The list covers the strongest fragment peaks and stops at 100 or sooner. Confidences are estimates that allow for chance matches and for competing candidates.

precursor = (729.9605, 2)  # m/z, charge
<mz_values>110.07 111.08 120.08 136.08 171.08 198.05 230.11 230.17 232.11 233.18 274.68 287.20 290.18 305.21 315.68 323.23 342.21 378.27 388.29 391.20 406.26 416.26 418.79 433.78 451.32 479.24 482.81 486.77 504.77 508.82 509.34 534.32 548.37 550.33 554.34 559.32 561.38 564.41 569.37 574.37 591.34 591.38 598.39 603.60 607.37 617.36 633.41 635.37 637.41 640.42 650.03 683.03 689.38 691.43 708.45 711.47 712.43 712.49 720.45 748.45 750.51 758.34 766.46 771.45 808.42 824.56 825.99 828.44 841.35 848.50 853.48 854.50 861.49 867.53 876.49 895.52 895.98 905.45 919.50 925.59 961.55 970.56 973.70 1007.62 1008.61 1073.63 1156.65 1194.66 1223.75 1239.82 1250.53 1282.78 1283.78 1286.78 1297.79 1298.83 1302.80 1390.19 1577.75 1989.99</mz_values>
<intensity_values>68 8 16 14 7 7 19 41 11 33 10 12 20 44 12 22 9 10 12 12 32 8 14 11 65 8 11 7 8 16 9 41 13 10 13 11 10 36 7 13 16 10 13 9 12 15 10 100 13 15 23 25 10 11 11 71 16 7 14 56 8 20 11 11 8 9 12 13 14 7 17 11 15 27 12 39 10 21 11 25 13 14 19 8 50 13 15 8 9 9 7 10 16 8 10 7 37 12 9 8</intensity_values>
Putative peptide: [TMTpro]-TQTIFLK[TMTpro], 0.99
Modifications: a TMTpro tag on the N-terminus and a TMTpro tag on K7 | Precursor error: -2.6 ppm | Cleavages seen: 6 of 6 | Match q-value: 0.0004 | Protein: Myoferlin (MYOF, Q9NZM1) | Location: 813-819 | Observed mass: 1457.906 Da
Ion assignments:
120.08,immonium F
305.21,tag ion
378.27,a1
406.26,b1
451.32,y1
534.32,b2
564.41,y2
607.37,a3
617.36,b3-H2O
635.37,b3
711.47,y3
720.45,a4
748.45,b4
824.56,y4
867.53,a5
895.52,b5
925.59,y5
1008.61,b6

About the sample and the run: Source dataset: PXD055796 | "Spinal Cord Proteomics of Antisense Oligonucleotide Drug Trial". Sample species: Homo sapiens. Experimental condition: run type: fraction series; material: spinal cord tissue; extract: high-pH reversed-phase peptide fraction; fraction: 28. Enzyme used for proteolysis: trypsin. Instrument: Orbitrap Astral (fragmentation by HCD).